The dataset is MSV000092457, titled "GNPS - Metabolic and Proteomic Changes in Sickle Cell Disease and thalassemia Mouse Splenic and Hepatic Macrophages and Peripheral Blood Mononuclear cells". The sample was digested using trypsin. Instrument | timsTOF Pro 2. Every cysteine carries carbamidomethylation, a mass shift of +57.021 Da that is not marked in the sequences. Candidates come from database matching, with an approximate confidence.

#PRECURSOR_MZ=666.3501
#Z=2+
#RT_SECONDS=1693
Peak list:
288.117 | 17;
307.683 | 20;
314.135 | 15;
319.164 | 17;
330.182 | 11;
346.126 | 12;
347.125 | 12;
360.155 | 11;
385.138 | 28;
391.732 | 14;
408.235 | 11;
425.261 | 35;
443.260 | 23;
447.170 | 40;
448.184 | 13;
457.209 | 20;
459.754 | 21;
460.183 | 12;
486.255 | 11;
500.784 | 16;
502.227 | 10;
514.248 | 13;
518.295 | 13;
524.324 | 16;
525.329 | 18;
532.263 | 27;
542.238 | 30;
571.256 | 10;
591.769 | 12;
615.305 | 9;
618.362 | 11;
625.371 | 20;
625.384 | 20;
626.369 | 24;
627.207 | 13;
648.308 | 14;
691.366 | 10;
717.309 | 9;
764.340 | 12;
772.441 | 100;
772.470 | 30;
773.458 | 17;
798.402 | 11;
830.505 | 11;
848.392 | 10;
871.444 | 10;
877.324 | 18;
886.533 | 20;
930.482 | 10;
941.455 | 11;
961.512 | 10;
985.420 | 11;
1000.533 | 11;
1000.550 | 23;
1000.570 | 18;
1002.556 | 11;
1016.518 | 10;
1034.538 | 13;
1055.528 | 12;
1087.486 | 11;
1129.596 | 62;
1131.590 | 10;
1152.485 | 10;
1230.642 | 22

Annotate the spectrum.
425.261  y3 +IHR
524.324  y4 +V
625.384  y5 +T
772.441  y6 +F
443.260  y7^2 +L
1000.550  y8 +D
500.784  y8^2
1129.596  y9 +E
1230.642  y10 +T
447.170  b4
408.235  y3-17
314.135  b3-18
542.238  b5-18
346.126  int. TED

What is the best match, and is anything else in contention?
1) TTEDLFTVIHR 99%

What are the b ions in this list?
b4.

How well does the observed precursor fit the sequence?
Expected m/z 666.3513; deviation -1.9 ppm.

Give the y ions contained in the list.
y3, y4, y5, y6, y7, y8, y9 and y10.